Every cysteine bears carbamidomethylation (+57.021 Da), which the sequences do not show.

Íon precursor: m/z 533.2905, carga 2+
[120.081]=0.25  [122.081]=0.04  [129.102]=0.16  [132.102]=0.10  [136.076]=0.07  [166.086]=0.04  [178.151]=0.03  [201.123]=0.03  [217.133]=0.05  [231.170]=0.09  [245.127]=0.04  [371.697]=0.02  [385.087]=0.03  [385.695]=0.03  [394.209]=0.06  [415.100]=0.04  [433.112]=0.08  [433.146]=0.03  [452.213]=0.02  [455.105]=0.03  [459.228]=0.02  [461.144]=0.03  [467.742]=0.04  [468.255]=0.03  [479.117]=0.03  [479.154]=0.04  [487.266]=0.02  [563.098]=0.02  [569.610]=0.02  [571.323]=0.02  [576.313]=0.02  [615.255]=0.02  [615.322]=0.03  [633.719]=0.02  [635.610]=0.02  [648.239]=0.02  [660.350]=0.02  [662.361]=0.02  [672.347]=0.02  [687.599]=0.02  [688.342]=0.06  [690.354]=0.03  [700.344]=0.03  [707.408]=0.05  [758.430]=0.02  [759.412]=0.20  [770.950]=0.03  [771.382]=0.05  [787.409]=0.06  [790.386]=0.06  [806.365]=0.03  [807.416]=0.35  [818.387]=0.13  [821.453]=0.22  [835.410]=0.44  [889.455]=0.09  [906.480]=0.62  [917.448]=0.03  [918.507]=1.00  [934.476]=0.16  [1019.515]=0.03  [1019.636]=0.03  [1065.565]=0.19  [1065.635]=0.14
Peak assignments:
- y1 +L, 132.102
- y2 +V, 231.170
- y6, 707.408
- y7 +N, 821.453
- y8 +P, 918.507
- b2 +FP, 245.127
- b4 +NK, 487.266
- b5 +Q, 615.322
- b6 +G, 672.347
- b7 +Y, 835.410
- b8 +V, 934.476
- b8²⁺, 467.742
- b7-NH3, 818.387
- b8-NH3, 917.448
- b8-NH3²⁺, 459.228
- a2, 217.133
- a7, 807.416
- a8, 906.480
- prec, 1065.565
- int PNKQ, 468.255
- int PNKQGY, 688.342
- immonium F, 120.081
- immonium Y, 136.076
Top candidate: FPNKQGYVL (high)
Modified residues: none | Matched intensity: 69% | Source protein: Mitotic checkpoint protein BUB3 (BUB3, O43684) | Neutral mass: 1064.566 Da | Order not shown by the fragments: none

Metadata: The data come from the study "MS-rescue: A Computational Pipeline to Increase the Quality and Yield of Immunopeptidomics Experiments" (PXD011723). Biological source: Homo sapiens. No protease was used to prepare these peptides. MS/MS acquired on Orbitrap Fusion Lumos.